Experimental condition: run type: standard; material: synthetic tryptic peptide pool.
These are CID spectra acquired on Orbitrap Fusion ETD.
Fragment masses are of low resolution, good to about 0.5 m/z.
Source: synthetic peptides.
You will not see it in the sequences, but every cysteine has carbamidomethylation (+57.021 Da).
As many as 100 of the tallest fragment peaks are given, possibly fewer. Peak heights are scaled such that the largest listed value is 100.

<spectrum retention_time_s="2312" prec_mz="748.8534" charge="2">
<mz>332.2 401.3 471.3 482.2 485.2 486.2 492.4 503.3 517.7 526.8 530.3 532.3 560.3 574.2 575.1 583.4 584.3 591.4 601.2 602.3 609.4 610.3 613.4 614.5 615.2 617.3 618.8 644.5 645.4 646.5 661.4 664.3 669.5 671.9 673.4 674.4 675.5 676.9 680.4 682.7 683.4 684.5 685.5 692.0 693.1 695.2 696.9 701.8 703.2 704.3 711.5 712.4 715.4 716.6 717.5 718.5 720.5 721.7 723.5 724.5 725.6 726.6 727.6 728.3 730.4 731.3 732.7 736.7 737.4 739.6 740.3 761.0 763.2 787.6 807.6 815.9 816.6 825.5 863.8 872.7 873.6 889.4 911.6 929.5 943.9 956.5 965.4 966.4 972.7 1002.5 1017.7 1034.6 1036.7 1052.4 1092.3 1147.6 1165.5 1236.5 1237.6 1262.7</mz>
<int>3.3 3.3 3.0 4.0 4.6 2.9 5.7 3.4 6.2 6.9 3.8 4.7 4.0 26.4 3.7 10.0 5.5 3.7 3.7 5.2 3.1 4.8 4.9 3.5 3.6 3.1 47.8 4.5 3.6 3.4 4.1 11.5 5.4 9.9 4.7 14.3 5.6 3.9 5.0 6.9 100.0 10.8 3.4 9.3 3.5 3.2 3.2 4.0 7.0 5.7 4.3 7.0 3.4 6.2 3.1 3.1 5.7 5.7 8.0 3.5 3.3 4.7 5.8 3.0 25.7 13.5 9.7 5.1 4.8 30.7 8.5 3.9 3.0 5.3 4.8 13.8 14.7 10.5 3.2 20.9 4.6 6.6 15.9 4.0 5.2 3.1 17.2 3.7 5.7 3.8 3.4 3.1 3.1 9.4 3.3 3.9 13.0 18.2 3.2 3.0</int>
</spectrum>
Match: HPSHDYDISLAEL
Reliability: high
PTMs: none
Molecular formula: C66H97N17O23
Calculated monoisotopic mass: 1495.6943 Da
Share of listed intensity explained: 37%
Bonds covered: 7 of 12
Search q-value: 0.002
Termini: one end was not made by the enzyme
Residues whose order the peaks leave open: H1-P2, S3-D5, Y6-I8
Peak labels: 332.2 -> y3 | 532.3 -> y5 | 1262.7 -> y11 | 574.2 -> b5 | 965.4 -> b8 | 1052.4 -> b9 | 1165.5 -> b10 | 583.4 -> b10^2 | 1236.5 -> b11 | 618.8 -> b11^2 | 683.4 -> b12^2 | 1147.6 -> b10-H2O | 739.6 -> prec-H2O^2 | 575.1 -> b5 M+1 | 966.4 -> b8 M+1 | 1237.6 -> b11 M+1